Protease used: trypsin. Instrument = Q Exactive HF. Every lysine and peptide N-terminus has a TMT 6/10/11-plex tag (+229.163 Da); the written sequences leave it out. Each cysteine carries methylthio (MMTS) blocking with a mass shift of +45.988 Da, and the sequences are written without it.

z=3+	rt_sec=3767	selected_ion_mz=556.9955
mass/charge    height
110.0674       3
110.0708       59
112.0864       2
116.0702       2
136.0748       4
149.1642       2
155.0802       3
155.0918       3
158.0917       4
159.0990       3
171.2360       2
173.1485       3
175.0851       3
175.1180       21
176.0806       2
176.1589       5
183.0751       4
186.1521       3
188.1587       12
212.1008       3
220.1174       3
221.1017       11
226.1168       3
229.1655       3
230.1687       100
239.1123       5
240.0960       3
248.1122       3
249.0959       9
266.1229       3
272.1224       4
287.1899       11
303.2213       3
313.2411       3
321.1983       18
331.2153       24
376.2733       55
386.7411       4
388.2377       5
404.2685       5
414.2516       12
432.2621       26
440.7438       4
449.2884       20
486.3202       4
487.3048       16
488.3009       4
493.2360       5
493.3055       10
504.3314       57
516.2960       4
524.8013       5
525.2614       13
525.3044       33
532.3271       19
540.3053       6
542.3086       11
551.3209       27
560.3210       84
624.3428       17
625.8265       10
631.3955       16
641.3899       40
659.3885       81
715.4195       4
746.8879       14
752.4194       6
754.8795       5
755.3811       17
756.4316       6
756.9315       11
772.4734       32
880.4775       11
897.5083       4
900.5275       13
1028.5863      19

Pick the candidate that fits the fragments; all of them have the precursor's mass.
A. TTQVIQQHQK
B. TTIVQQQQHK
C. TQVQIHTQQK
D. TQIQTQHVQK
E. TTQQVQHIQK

A: TTQVIQQHQK.

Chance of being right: 99%
Fragment annotation: intact tag (230.1687); b3 (560.3210); b4 (659.3885); H immonium (110.0708); y2 (504.3314); y1 (376.2733); y3 (641.3899); b5 (772.4734); prec-NH3^3+ (551.3209); b2 (432.2621); b1 (331.2153); a3 (532.3271); b7 (1028.5863); y3^2+ (321.1983); y2-NH3 (487.3048); a4 (631.3955); b6 (900.5275); b2-H2O (414.2516); b3-H2O (542.3086); y5-NH3 (880.4775); y4-NH3 (752.4194); a2 (404.2685); y5-NH3^2+ (440.7438); y5 (897.5083); y2-H2O (486.3202); a1 (303.2213); QH internal (266.1229)